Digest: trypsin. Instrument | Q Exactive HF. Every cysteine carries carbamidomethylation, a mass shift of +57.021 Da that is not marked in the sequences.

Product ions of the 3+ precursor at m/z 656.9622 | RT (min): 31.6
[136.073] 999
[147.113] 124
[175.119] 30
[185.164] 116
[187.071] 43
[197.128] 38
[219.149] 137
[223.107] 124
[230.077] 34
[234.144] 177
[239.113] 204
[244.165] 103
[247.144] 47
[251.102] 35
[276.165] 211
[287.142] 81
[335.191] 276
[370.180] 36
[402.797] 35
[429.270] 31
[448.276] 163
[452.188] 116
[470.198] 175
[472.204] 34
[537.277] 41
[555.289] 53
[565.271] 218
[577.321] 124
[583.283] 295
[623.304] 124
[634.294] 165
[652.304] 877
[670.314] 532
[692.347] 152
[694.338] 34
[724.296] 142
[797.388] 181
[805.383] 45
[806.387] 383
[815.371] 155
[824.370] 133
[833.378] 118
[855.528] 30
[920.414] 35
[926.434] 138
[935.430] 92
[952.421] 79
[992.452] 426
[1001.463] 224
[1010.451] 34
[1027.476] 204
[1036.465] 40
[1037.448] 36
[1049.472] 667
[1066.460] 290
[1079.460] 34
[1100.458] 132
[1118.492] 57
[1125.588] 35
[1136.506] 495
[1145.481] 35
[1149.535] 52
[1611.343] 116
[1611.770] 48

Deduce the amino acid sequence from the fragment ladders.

The precursor sits at m/z 656.9622 with charge 3+, so the neutral mass is 1967.865 Da.

y ladder, read from the C-terminal end, beginning with water plus a proton (19.018):
y1 147.113: +128.095 = K
y2 234.144: +87.031 = S
y3 335.191: +101.047 = T
y4 448.276: +113.085 = L/I
y5 577.321: +129.045 = E
y6 692.347: +115.026 = D
y7 806.387: +114.040 = N
y8 935.430: +129.043 = E
y9 992.452: +57.022 = G
y10 1049.472: +57.020 = G
y11 1136.506: +87.034 = S
Interval from the last y ion to the full peptide (MH+): 832.37 = a stretch that the mass alone does not identify

For the b series, read from the N-terminus and start from a proton (1.007):
b2 239.113: +238.106 = a mass that would fit H + T
b? 470.198: +231.085 = a mass that would fit A + C(+57.02)
b? 583.283: +113.085 = L/I
b? 670.314: +87.031 = S
b? 833.378: +163.064 = Y
b? 920.414: +87.036 = S

Reading, N- to C-terminus: [238.106 Da][231.085 Da]LSYSGGENDELTSK (unresolved stretches are given as masses). Each L may be isoleucine.

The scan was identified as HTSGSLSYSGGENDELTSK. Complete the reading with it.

238.106 Da is HT, whose residues add up to 238.107.
231.085 Da is SGS, whose residues add up to 231.086.
Whole peptide: calculated 1967.871 Da, measured 1967.865.

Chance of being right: 99%
Ion assignments: b7-H2O 652.30 | y10 1049.47 | b7 670.31 | y11 1136.51 | y9 992.45 | y7 806.39 | b6 583.28 | y3 335.19 | b6-H2O 565.27 | b2 239.11 | y2 234.14 | b5 470.20 | y4 448.28 | b8-H2O 815.37 | y6 692.35 | y1 147.11 | y5 577.32 | internal-SY-CO 223.11 | b8 833.38 | b5-H2O 452.19 | y8 935.43 | y11-H2O 1118.49 | a6 555.29 | a8 805.38 | internal-GE 187.07 | b12-H2O 1145.48 | internal-SY 251.10 | b9 920.41 | internal-ND 230.08 | internal-NDEL 472.20